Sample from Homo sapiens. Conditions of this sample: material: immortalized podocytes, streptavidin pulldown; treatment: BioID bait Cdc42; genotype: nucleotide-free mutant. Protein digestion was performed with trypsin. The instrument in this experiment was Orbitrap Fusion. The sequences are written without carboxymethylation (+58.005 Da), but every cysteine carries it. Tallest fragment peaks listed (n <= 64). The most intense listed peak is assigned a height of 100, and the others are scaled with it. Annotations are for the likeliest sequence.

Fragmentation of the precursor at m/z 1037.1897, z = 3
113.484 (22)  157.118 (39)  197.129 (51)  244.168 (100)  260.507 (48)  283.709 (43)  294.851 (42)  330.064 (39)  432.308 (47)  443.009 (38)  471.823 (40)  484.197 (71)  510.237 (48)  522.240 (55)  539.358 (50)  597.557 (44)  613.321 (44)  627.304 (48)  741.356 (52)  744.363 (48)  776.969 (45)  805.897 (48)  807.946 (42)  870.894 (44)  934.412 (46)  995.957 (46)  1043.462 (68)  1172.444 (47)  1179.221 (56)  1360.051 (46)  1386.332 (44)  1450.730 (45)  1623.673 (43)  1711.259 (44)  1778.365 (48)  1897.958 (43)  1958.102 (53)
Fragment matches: 244.168 y2 | 1043.462 b11 | 522.240 b11^2 | 741.356 b15^2 | 539.358 y5 | 744.363 b8 | 627.304 b13^2 | 805.897 b16^2 | 510.237 b6
Assignment: RN[Ammonia-loss]GAAGPHSPDPLLDEQAFGDLTDLPVVPK
Probability: 0.35
Measured neutral mass: 3108.547 Da